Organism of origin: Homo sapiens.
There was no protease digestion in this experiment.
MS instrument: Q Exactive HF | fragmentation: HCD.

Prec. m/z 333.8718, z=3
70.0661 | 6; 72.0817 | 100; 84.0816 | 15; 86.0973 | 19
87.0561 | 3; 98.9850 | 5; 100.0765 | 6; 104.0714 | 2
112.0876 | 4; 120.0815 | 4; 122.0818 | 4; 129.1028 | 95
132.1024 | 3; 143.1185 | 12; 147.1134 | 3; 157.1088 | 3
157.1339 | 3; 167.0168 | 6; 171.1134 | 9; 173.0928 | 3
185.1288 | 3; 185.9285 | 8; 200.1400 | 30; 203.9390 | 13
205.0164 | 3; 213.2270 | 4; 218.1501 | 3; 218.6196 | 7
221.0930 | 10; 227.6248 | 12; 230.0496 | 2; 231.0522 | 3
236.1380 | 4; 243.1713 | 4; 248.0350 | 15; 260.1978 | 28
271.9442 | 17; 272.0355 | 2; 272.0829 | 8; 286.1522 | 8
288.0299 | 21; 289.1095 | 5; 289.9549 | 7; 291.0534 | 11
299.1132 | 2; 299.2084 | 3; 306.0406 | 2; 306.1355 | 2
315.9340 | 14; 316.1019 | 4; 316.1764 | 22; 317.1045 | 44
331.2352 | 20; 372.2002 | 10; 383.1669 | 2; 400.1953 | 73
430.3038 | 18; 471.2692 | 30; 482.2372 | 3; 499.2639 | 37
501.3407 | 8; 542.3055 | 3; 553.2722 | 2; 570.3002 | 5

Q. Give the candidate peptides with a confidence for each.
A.
#1 RENVAVAKL | secure

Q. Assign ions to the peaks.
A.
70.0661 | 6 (?); 72.0817 | 100 (immonium V); 84.0816 | 15 (immonium K-NH3); 86.0973 | 19 (immonium L/I)
87.0561 | 3 (immonium N); 98.9850 | 5 (?); 100.0765 | 6 (?); 104.0714 | 2 (?)
112.0876 | 4 (immonium R-NH3); 120.0815 | 4 (?); 122.0818 | 4 (?); 129.1028 | 95 (?)
132.1024 | 3 (y1+); 143.1185 | 12 (internal VA-CO); 147.1134 | 3 (?); 157.1088 | 3 (?)
157.1339 | 3 (?); 167.0168 | 6 (?); 171.1134 | 9 (internal VA); 173.0928 | 3 (?)
185.1288 | 3 (?); 185.9285 | 8 (?); 200.1400 | 30 (internal AK); 203.9390 | 13 (?)
205.0164 | 3 (?); 213.2270 | 4 (?); 218.1501 | 3 (?); 218.6196 | 7 (?)
221.0930 | 10 (?); 227.6248 | 12 (?); 230.0496 | 2 (?); 231.0522 | 3 (?)
236.1380 | 4 (?); 243.1713 | 4 (y2-NH3+); 248.0350 | 15 (?); 260.1978 | 28 (y2+)
271.9442 | 17 (?); 272.0355 | 2 (?); 272.0829 | 8 (?); 286.1522 | 8 (b2+)
288.0299 | 21 (?); 289.1095 | 5 (?); 289.9549 | 7 (?); 291.0534 | 11 (?)
299.1132 | 2 (?); 299.2084 | 3 (internal VAK); 306.0406 | 2 (?); 306.1355 | 2 (?)
315.9340 | 14 (?); 316.1019 | 4 (?); 316.1764 | 22 (?); 317.1045 | 44 (?)
331.2352 | 20 (y3+); 372.2002 | 10 (a3+); 383.1669 | 2 (b3-NH3+); 400.1953 | 73 (b3+)
430.3038 | 18 (y4+); 471.2692 | 30 (a4+); 482.2372 | 3 (b4-NH3+); 499.2639 | 37 (b4+)
501.3407 | 8 (y5+); 542.3055 | 3 (a5+); 553.2722 | 2 (b5-NH3+); 570.3002 | 5 (b5+)

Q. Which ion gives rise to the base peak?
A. Assignment for m/z 72.0817: immonium V, i.e. the immonium ion of valine.